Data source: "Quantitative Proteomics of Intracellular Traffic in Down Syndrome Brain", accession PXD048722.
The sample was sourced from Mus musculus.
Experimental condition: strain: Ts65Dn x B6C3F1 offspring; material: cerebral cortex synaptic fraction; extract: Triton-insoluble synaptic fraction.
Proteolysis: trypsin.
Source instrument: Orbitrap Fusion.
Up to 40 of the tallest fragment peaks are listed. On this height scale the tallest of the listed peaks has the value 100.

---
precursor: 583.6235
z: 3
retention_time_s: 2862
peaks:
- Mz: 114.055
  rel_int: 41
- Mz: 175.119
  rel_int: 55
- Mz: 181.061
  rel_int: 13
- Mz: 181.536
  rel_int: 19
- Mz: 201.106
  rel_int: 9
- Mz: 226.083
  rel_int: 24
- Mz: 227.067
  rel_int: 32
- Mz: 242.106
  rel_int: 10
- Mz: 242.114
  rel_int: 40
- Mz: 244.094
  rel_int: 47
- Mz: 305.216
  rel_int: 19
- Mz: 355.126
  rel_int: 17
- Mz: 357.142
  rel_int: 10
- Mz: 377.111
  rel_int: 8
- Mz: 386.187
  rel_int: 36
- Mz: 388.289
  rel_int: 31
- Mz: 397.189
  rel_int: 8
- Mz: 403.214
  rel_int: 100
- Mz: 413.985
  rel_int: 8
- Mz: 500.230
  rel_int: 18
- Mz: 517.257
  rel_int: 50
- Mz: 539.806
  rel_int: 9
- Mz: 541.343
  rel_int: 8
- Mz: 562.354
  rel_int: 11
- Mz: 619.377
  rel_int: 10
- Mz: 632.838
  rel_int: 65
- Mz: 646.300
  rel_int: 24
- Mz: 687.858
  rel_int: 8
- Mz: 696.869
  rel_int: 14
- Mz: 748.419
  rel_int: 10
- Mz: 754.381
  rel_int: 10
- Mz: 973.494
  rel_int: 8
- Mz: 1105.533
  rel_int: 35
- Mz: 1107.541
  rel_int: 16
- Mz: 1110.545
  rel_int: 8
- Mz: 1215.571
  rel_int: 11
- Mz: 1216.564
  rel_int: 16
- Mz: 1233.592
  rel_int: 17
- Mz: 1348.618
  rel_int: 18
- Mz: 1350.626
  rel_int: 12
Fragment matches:
* 403.214 = y(3)
* 632.838 = y(8)++
* 175.119 = y(1)
* 517.257 = y(4)
* 244.094 = internal QD
* 114.055 = b(1)
* 242.114 = b(2)
* 386.187 = y(3)-NH3
* 646.300 = y(5)
* 305.216 = tag ion
* 500.230 = y(4)-NH3
* 696.869 = y(9)++
* 562.354 = internal EK(tmtpro)
* 619.377 = internal GEK(tmtpro)
* 754.381 = y(10)++
* 357.142 = b(3)
* 748.419 = internal GEK(tmtpro)E
* 539.806 = y(6)++
* 687.858 = y(9)-H2O++
Rank 1: (ac)-AQDQGEK(tmtpro)ENPMR
How sure: confident
Formula: C65[13C]7H118N20[15N]2O26S
Matched intensity: 64%
Bond coverage: 9 of 11
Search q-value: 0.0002
Protein's organism: Mus musculus
Precursor neutral mass: 1747.849 Da
Order taken from the database: G5-E6, P10-M11